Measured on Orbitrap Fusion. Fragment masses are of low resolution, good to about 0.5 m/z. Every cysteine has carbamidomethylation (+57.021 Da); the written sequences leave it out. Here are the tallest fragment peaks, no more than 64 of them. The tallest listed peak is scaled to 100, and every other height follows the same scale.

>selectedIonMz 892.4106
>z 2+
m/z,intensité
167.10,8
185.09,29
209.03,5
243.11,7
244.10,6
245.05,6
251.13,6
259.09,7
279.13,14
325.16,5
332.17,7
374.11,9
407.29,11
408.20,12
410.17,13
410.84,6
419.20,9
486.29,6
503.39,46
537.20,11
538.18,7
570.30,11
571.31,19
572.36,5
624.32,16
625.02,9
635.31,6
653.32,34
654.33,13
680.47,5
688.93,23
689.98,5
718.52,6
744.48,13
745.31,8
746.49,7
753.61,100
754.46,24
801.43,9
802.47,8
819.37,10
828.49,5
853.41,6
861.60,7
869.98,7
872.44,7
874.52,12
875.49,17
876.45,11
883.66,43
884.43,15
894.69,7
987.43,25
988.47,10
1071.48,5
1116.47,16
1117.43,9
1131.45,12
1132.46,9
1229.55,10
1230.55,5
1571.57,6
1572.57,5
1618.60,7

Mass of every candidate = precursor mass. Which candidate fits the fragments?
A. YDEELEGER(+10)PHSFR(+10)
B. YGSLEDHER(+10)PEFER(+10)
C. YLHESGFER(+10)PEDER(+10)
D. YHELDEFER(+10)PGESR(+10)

Candidate A: YDEELEGER(+10)PHSFR(+10).

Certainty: secure
Identified fragments: 167.10 y1-H2O, 185.09 y1, 251.13 a2, 279.13 b2, 332.17 y2, 408.20 b3, 419.20 y3, 503.39 y8²⁺, 537.20 b4, 624.32 y10²⁺, 635.31 y5-H2O, 653.32 y5, 654.33 y5 iso1, 688.93 y11²⁺, 744.48 y12-H2O²⁺, 753.61 y12²⁺, 801.43 y6-H2O, 819.37 y6, 883.66 p-H2O²⁺, 987.43 y8-H2O, 1116.47 y9-H2O, 1117.43 y9-H2O iso1, 1131.45 b9, 1132.46 b9 iso1, 1229.55 y10-H2O